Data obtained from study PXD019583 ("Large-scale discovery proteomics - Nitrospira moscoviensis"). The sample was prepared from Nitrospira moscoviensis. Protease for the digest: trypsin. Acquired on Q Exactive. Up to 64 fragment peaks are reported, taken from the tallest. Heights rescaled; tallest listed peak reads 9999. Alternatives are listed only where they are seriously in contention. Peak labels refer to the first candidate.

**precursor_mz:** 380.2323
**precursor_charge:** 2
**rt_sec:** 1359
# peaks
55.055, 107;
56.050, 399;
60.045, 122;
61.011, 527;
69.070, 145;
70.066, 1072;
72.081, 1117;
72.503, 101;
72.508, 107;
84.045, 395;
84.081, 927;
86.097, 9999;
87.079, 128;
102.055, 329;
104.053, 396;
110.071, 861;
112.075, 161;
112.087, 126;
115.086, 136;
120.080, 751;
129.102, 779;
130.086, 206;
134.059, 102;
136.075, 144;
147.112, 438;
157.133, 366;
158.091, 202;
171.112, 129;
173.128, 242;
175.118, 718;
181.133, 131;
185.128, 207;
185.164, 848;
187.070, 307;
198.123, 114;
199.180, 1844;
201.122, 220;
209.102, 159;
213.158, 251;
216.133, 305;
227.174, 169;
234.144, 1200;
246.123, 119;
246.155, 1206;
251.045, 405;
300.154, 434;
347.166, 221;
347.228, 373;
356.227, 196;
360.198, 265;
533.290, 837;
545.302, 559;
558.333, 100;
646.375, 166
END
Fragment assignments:
147.112  y1 +K
234.144  y2 +S
347.228  y3 +I
533.290  y5 +GE
646.375  y6 +I
227.174  b2 +LI
129.102  y1-H2O
130.086  y1-NH3
216.133  y2-H2O
199.180  a2
171.112  internal IG
173.128  internal IS-CO
187.070  internal GE
201.122  internal IS
300.154  internal IGE
60.045  S immonium
84.045  E-H2O immonium
84.081  K-NH3 immonium
86.097  L/I immonium
102.055  E immonium
Interpretation: LIGEISK
Match confidence: 95%
Modifications: none
Chemical formula: C34H62N8O11
Mass error: -4.9 ppm
Matched intensity: 61%
Backbone bonds with an ion: 5 of 6
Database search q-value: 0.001
Protein match: Lipoprotein (NITMOv2_3711, A0A0K2GGL1)
Protein positions: 238-244
Order not fixed by the main ion series: G3-E4